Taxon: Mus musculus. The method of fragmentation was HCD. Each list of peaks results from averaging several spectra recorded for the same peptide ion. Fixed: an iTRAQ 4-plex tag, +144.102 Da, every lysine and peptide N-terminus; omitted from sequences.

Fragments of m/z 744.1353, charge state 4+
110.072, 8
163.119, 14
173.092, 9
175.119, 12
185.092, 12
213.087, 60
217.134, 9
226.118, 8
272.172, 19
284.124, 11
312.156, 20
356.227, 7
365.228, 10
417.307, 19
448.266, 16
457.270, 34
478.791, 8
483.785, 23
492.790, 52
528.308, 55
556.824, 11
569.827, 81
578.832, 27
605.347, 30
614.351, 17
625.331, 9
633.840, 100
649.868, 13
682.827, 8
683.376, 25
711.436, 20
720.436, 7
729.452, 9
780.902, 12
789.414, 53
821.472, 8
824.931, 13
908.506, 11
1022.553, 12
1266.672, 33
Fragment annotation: 175.119 (y1), 682.827 (y10 2+), 417.307 (b1), 729.452 (b4), 365.228 (b4 2+), 457.270 (b6 2+), 492.790 (b7 2+), 528.308 (b8 2+), 578.832 (b9 2+), 614.351 (b10 2+), 649.868 (b11 2+), 821.472 (y6-H3PO4), 908.506 (y7-H3PO4), 1022.553 (y8-H3PO4), 1266.672 (y10-H3PO4), 633.840 (y10-H3PO4 2+), 683.376 (y11-H3PO4 2+), 789.414 (y13-H3PO4 2+), 824.931 (y14-H3PO4 2+), 711.436 (b4-H2O), 356.227 (b4-H2O 2+), 448.266 (b6-H2O 2+), 483.785 (b7-H2O 2+), 569.827 (b9-H2O 2+), 605.347 (b10-H2O 2+), 173.092 (internal AT), 185.092 (internal PS), 213.087 (internal PD), 284.124 (internal APD), 312.156 (internal PDV)
Suggested sequence: KPNTPSAATAAPDVPFNSTGS[+79.9663]FKR
Chance of being right: 90%
Could also be: KPNTPSAATAAPDVPFNST[+79.9663]GSFKR (confidence 5%)
Modifications: phosphorylation on S21
Calculated mass: 2972.5123 Da
Matched intensity: 89%
Bonds covered: 10 of 23
Protein: Stonin-2 (Ston2, Q8BZ60)
Species: Mus musculus
Residues whose order the peaks leave open: P2-T4, P5-S6, P12-V14, P15-K23